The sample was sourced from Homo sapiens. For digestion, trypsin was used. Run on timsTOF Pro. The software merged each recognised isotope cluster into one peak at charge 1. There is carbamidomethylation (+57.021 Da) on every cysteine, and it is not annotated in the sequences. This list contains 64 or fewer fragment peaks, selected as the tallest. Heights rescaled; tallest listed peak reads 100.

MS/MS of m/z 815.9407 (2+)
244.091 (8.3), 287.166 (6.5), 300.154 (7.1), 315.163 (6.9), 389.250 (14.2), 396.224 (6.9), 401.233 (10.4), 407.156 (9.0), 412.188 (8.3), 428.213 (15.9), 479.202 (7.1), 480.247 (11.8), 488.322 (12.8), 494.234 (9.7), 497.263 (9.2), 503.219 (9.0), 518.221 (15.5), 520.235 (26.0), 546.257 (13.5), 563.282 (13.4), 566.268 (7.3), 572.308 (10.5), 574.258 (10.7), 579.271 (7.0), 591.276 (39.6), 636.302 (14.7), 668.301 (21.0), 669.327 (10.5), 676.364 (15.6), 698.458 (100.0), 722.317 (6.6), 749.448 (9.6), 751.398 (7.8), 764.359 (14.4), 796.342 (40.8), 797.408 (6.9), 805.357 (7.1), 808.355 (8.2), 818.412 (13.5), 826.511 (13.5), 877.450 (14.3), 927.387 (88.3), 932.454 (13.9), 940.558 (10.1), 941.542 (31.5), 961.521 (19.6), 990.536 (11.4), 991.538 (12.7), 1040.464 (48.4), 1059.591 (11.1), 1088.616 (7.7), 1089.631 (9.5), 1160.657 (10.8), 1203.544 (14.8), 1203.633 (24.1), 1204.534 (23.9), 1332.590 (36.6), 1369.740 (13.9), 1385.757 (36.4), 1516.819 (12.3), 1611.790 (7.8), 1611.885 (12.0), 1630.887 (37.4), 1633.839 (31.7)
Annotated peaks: y3 at 389.250, y4 at 488.322, y6 at 698.458, y7 at 826.511, y8 at 941.542, y9 at 1088.616, y10 at 1203.633, b4 at 315.163, b8 at 805.357, precursor at 1630.887
Sequence: LSGGIDFN[Deamidated]QPLVITR
Match confidence: high
Elemental formula: C73H119N19O23 | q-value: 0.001 | Source protein: PDZ and LIM domain protein 3 (PDLIM3, Q53GG5) | Organism: Homo sapiens | Neutral mass: 1629.867 Da